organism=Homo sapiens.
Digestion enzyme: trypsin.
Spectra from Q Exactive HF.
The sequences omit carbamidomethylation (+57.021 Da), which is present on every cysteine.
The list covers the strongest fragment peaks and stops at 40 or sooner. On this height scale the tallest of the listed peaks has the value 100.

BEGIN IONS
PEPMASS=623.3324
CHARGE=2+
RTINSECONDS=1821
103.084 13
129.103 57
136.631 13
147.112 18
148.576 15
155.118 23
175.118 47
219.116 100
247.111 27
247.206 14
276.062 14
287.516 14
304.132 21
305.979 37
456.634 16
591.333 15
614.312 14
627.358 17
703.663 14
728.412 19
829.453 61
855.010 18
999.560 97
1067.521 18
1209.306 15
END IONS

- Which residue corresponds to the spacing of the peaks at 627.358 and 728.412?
  The spacing of 101.054 matches threonine (T), whose residue mass is 101.048.

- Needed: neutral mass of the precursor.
  Computed: 1244.650 Da. Method: (m/z − 1.00728) × 2.

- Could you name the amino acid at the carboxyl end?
  Arginine (R).

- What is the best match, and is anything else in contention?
  M[+15.9949]VGLTTTHTLR
Conf.: firm, 99%

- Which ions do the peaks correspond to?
  175.118 y1 | 219.116 a2 | 247.111 b2 | 304.132 b3 | 591.333 precursor-CH4SO²⁺ | 627.358 y5 | 728.412 y6 | 829.453 y7 | 999.560 y9

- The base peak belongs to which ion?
  The ion a2 gives the peak at m/z 219.116; it corresponds to the first 2 residues (MV), charge 1+, minus CO.

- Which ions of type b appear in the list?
  b2 and b3.

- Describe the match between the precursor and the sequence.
  Calculated m/z 623.3346 implies an error of -3.6 ppm.

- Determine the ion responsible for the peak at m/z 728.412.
  The ion y6 gives the peak at m/z 728.412; it corresponds to the last 6 residues (TTHTLR), charge 1+.